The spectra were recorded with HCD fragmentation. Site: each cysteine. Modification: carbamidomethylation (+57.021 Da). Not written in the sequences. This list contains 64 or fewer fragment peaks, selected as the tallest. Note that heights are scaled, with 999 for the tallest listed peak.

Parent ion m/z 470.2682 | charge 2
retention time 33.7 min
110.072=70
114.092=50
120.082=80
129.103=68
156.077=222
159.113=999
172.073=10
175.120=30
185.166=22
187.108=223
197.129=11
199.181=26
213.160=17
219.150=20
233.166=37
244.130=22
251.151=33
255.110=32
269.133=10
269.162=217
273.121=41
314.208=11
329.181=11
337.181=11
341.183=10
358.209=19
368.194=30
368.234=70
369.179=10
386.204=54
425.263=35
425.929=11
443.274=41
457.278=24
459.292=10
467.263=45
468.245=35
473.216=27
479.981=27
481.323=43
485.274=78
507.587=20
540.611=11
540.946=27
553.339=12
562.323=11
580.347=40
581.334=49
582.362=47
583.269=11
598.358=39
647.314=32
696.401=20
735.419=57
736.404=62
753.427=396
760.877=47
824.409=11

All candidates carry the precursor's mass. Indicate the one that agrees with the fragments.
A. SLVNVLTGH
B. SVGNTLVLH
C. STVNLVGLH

Best fit: B
A count of matched b and y ions gives 1 for A, 8 for B and 2 for C.

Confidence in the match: almost certain
Fragment annotation: imm(H) 110.072 | y1 156.077 | a2 159.113 | internal GN 172.073 | internal LV-CO 185.166 | b2 187.108 | internal LV 213.160 | b3 244.130 | y2-H2O 251.151 | internal GNT-H2O 255.110 | y2 269.162 | internal GNT 273.121 | internal TLV 314.208 | internal NTL 329.181 | y3 368.234 | internal GNTL 386.204 | y5 582.362 | y6 696.401 | y7-H2O 735.419 | y7-NH3 736.404 | y7 753.427